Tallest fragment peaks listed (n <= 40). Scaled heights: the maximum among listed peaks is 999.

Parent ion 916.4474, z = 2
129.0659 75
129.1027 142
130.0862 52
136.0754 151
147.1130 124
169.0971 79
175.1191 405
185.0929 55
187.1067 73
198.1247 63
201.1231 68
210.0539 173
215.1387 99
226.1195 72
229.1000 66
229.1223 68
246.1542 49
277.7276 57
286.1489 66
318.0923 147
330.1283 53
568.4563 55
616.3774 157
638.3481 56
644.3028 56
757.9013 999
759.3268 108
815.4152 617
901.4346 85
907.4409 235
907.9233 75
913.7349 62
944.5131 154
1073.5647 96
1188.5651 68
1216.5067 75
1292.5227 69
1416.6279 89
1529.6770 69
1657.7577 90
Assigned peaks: 129.07 GA internal | 175.12 y_1 | 201.12 SL internal | 286.15 y_2-NH3 | 318.09 b_3 | 616.38 y_5 | 644.30 b_6 | 757.90 y_14^2 | 759.33 b_7 | 815.42 y_15^2 | 907.44 prec-H2O^2 | 907.92 prec-NH3^2 | 944.51 y_9 | 1073.56 y_10 | 1188.57 y_11 | 1216.51 b_12 | 1416.63 b_14 | 1657.76 b_16
Peptide: SDDLGRDEGAAESLLQR - very strong, 99%
Modifications: none
Bond coverage: 8 of 16
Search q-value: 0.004
From protein: Spectrin beta chain (sma-1, G5EFW3)
Protein positions: 865-881
Measured neutral mass: 1830.880 Da
Residues whose order the peaks leave open: S1-D2, L4-R6, G9-E12, S13-L14, L15-Q16

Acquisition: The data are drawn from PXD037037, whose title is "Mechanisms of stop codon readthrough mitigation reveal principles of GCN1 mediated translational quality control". Species listed for the study: Caenorhabditis elegans and Homo sapiens. Protease: trypsin. Acquisition: HCD on Q Exactive HF.